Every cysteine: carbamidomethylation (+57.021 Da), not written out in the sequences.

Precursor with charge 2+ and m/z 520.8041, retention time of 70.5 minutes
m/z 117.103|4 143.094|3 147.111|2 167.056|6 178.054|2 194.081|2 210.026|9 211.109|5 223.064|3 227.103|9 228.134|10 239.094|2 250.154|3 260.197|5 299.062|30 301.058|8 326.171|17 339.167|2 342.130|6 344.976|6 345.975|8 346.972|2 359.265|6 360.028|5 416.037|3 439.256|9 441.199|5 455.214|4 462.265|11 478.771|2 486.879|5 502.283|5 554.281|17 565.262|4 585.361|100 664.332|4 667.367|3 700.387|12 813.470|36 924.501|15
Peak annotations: 147.111: y1 +K; 260.197: y2 +L; 359.265: y3 +V; 585.361: y5 +PE; 700.387: y6 +D; 813.470: y7 +L; 228.134: b2 +VQ; 924.501: y8-NH3; 462.265: y8-H2O²⁺; 211.109: b2-NH3; 664.332: b6-H2O; 227.103: int. PE; 326.171: int. LDP; 342.130: int. DPE; 439.256: int. PEVL; 441.199: int. DPEV; 455.214: int. LDPE
Call: VQLDPEVLK
Estimated confidence: high
Theoretical neutral mass: 1039.5914 Da | Mass error: +2.2 ppm | Explained intensity: 65% | Backbone bonds with an ion: 6 of 8 | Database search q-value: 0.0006 | Source protein: AB hydrolase-1 domain-containing protein (CHLRE_12g532200v5, A0A2K3D4X5) | Taxon: Chlamydomonas reinhardtii | Observed mass: 1039.594 Da | Order not shown by the fragments: V1-Q2, P5-E6

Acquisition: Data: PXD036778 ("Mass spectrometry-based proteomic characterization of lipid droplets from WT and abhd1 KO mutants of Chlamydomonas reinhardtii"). Organism: Chlamydomonas reinhardtii. Sample conditions: material: isolated lipid droplets; treatment: nitrogen starvation; genotype: abhd1-2 knockout. enzyme=trypsin. Spectrometer: Q Exactive HF.